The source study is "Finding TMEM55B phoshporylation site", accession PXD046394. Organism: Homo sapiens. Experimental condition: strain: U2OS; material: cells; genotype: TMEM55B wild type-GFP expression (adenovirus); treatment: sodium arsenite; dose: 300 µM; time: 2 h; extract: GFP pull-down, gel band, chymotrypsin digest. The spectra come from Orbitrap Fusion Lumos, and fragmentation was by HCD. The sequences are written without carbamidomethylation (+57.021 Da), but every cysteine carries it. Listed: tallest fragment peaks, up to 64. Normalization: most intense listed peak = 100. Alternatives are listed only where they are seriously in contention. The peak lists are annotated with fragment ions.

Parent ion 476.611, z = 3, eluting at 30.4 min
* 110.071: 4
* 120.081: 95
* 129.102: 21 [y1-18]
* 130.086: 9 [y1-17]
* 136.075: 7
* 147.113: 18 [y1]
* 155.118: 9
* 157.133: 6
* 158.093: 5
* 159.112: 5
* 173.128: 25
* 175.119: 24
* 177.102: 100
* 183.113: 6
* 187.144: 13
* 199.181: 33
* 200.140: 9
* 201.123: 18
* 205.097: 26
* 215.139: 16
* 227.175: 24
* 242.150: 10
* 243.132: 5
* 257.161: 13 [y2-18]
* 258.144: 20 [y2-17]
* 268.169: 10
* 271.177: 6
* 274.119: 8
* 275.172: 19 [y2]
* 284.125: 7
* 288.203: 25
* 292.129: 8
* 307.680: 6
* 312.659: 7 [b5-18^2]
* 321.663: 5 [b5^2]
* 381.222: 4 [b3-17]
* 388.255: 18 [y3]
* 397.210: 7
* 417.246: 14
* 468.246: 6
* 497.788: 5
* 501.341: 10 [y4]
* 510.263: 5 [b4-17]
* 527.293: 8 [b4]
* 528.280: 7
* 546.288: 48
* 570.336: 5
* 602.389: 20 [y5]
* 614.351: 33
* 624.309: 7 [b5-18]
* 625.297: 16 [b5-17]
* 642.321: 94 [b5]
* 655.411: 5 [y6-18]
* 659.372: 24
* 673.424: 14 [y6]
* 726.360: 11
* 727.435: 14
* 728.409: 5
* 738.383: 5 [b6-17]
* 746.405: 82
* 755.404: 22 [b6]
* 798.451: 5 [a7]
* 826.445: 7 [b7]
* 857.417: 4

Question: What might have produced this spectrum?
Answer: QRLEDLATLIQK
Match probability: 0.99
Probably mixed in: GFSLEELR (2+), giving y1 = 175.12, b2 = 205.10, y2 = 288.20, b3 = 292.13, y3 = 417.25, y4 = 546.29, y5 = 659.37, y6 = 746.41